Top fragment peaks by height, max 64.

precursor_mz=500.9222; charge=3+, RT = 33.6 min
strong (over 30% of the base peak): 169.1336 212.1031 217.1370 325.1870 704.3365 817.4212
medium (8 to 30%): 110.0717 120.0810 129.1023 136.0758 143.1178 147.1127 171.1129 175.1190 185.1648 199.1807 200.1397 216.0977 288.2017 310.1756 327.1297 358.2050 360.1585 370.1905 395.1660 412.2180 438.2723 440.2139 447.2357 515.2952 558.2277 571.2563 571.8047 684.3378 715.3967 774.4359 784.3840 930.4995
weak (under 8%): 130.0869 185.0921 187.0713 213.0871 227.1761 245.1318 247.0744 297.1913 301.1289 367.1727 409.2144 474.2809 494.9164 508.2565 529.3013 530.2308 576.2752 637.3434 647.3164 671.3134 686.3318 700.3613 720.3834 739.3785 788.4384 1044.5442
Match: IMDPNIIGAEHYK
Confidence: high
Lower-ranked matches: -
Modifications: none | Chemical formula: C67H105N17O20S | Theoretical neutral mass: 1499.7442 Da | Precursor mass error: +0.3 ppm | Explained intensity: 68% | Bonds covered: 11 of 12 | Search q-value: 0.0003 | Protein match: ATP synthase subunit beta (PSYICH_LOCUS10510, A0A9P0GE64) | Organism: Psylliodes chrysocephalus
What each peak is: immonium H = 110.0717, y1-H2O = 129.1023, y1-NH3 = 130.0869, immonium Y = 136.0758, internal IG-CO = 143.1178, y1 = 147.1127, internal IG = 171.1129, internal DP-CO = 185.0921, internal II-CO = 199.1807, internal PN = 212.1031, internal DP = 213.0871, a2 = 217.1370, internal II = 227.1761, b2 = 245.1318, internal MD = 247.0744, internal HY = 301.1289, y2 = 310.1756, internal PNI = 325.1870, internal DPN = 327.1297, b3 = 360.1585, internal GAEH = 395.1660, y7++ = 409.2144, internal PNII = 438.2723, internal DPNI = 440.2139, y3 = 447.2357, p-H2O+++ = 494.9164, b5 = 571.2563, y4 = 576.2752, y5 = 647.3164, b6 = 684.3378, y6-H2O = 686.3318, y6 = 704.3365, y7 = 817.4212, y8 = 930.4995, y9 = 1044.5442

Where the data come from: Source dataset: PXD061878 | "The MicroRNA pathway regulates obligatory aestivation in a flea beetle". The sample was obtained from Psylliodes chrysocephalus. Proteolysis was carried out with trypsin. Spectra from Q Exactive, fragmentation method HCD.